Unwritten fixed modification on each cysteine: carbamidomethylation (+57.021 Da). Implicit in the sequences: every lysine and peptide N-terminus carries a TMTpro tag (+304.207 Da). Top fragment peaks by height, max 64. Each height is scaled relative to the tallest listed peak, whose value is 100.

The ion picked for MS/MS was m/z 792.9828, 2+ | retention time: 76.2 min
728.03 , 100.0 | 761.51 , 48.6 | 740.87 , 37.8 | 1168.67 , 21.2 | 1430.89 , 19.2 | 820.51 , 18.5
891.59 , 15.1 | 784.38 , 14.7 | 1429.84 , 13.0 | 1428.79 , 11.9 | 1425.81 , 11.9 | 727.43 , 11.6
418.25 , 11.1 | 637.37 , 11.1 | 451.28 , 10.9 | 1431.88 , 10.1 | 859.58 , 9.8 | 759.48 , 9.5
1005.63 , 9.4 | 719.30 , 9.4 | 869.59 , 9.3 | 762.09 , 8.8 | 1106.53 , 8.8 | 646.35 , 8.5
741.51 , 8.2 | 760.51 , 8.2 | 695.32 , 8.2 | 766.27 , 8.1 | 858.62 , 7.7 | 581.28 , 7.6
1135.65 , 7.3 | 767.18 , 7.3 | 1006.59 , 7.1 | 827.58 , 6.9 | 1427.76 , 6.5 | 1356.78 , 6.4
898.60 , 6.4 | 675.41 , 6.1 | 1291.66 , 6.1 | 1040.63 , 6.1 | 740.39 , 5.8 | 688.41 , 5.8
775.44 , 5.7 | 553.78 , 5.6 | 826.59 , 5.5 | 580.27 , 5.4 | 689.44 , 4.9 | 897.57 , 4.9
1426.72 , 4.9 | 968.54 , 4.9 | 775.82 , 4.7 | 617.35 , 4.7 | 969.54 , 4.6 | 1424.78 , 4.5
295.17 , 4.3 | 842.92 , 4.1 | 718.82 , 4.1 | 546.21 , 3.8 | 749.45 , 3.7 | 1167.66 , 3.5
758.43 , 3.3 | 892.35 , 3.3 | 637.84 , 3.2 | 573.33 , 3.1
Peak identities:
y_3: 727.43
b_1: 418.25
y_1: 451.28
b_5: 759.48
b_7: 1005.63
b_5-H2O: 741.51
b_6: 858.62
b_7 13C: 1006.59
b_4: 688.41
y_4: 826.59
y_2: 580.27
y_5: 897.57
y_6: 968.54
b_3: 617.35
b_2: 546.21
y_8: 1167.66
Rank 1: IQAAAVFEK, 90%
PTMs: only the fixed ones
Monoisotopic mass: 1583.9532 Da
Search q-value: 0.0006
Organism: Streptomyces formicae
Neutral mass: 1583.951 Da

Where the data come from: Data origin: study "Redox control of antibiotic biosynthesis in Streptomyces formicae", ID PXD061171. The sample comes from Streptomyces formicae. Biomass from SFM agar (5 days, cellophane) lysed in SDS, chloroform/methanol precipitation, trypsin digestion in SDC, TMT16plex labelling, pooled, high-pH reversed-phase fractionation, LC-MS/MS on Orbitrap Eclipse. Sample conditions: material: whole-cell biomass; medium: SFM agar; time: 5 days growth. Proteins were proteolysed with trypsin. Note that the data were acquired on Orbitrap Eclipse with CID fragmentation. Fragment masses are of low resolution, good to about 0.5 m/z.